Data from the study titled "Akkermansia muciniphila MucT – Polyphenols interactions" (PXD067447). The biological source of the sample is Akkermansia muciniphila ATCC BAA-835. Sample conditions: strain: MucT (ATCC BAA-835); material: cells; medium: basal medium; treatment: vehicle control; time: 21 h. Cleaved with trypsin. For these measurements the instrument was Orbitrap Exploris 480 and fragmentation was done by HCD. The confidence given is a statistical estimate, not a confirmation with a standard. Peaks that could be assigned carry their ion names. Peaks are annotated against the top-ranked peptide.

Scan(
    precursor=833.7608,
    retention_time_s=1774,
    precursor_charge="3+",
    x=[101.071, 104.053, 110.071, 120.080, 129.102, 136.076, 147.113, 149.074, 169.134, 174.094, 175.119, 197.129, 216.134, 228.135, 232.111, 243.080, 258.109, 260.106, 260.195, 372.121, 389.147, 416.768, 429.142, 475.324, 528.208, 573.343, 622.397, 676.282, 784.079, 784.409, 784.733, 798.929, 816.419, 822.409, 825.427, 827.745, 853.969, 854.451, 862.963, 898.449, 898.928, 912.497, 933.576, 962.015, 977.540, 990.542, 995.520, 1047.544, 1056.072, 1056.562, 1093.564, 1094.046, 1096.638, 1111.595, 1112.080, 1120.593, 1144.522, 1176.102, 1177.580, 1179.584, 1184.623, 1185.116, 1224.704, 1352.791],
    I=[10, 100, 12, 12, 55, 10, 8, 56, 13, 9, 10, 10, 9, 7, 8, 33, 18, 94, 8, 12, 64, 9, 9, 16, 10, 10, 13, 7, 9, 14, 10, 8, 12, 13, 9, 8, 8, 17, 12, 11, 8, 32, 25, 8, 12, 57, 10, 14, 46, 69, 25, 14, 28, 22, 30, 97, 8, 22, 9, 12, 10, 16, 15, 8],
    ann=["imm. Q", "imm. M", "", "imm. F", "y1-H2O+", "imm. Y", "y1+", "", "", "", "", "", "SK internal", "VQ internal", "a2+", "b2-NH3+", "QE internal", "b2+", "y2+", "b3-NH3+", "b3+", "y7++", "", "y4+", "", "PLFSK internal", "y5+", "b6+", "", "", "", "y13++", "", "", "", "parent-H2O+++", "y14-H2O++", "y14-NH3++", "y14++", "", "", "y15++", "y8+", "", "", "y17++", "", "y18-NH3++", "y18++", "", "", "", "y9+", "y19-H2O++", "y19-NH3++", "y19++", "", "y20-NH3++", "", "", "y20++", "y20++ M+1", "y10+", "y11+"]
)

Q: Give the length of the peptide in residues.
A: A total of 21 residues.

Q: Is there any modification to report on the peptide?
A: No modifications to list.

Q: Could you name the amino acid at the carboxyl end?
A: That is lysine (K).

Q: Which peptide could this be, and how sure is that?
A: MQEMGVVQEDKQYTPLFSKLK
Confidence: secure

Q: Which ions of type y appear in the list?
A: y1, y2, y4, y5, y7, y8, y9, y10, y11, y13, y14, y15, y17, y18, y19 and y20.